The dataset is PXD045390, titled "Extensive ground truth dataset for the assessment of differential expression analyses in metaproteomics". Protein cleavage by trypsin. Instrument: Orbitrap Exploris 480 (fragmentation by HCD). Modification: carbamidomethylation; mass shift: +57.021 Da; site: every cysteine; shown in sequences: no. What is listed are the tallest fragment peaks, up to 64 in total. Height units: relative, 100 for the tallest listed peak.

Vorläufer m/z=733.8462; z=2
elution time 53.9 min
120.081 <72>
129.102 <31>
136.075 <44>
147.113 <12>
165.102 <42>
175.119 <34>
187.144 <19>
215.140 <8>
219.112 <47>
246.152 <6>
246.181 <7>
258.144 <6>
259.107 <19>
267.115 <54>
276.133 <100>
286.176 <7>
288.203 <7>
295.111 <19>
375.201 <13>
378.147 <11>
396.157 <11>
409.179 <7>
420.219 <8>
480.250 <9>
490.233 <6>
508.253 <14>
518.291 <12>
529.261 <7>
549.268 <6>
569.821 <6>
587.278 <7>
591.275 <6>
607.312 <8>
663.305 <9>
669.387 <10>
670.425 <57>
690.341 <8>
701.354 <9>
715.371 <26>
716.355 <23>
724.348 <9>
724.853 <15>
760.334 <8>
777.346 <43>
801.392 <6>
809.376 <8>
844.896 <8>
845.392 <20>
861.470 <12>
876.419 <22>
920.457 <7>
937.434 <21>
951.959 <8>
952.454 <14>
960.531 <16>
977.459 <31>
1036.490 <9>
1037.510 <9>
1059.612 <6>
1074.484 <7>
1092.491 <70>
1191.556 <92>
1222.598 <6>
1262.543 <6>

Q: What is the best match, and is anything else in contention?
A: FQVDTVNNESSAR, almost certain, 99%

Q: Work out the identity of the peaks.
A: 120.081 imm F | 175.119 y1 | 246.152 y2 | 259.107 b2-NH3 | 276.133 b2 | 375.201 b3 | 420.219 y4 | 490.233 b4 | 549.268 y5 | 587.278 y11-H2O²⁺ | 591.275 b5 | 663.305 y6 | 690.341 b6 | 777.346 y7 | 876.419 y8 | 977.459 y9 | 1074.484 y10-H2O | 1092.491 y10 | 1191.556 y11

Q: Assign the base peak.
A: The annotation at m/z 276.133 is b2, which stands for the first 2 residues (FQ), charge 1+.

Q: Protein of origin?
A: PD-(D/E)XK endonuclease-like domain-containing protein (RL0027, Q1MND0, Rhizobium johnstonii), residues 983 to 995 (not unique: other genes encoding it, 11).

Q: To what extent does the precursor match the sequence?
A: Calculated m/z 733.8471 implies an error of -1.3 ppm.